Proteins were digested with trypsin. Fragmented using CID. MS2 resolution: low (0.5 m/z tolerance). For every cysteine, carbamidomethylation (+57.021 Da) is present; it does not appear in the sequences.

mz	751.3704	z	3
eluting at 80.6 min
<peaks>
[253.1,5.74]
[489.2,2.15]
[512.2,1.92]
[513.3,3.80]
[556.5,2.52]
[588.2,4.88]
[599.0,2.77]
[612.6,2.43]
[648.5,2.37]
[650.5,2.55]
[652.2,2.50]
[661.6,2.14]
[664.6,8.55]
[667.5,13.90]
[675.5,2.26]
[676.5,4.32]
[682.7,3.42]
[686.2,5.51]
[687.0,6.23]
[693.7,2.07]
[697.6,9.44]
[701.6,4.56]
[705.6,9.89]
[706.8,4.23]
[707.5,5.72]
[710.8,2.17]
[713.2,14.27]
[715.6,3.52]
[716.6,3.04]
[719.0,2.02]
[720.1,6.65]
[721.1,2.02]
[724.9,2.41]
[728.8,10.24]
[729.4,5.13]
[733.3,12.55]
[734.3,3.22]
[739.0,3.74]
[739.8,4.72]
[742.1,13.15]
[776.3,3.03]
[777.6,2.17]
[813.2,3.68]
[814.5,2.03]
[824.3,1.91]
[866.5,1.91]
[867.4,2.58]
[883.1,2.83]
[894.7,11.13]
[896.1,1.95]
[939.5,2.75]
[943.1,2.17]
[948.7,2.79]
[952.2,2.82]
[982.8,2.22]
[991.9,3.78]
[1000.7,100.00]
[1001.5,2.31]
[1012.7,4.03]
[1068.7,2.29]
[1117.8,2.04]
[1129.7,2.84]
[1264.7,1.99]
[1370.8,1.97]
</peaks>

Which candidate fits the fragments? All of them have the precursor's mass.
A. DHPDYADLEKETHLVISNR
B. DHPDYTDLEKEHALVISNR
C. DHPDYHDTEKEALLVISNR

It is A, DHPDYADLEKETHLVISNR. Series b and y, matched ions: 17 for A, 13 for B and 14 for C.

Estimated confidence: 0.99
Fragment ions:
253.1 b(2)
489.2 y(4)
588.2 y(5)
599.0 y(10)++
667.5 y(17)+++
701.6 y(6)
713.2 y(18)+++
720.1 y(12)++
776.3 b(13)++
777.6 y(13)++
813.2 y(14)++
894.7 y(15)++
939.5 y(8)
952.2 y(16)++
1000.7 y(17)++
1068.7 y(9)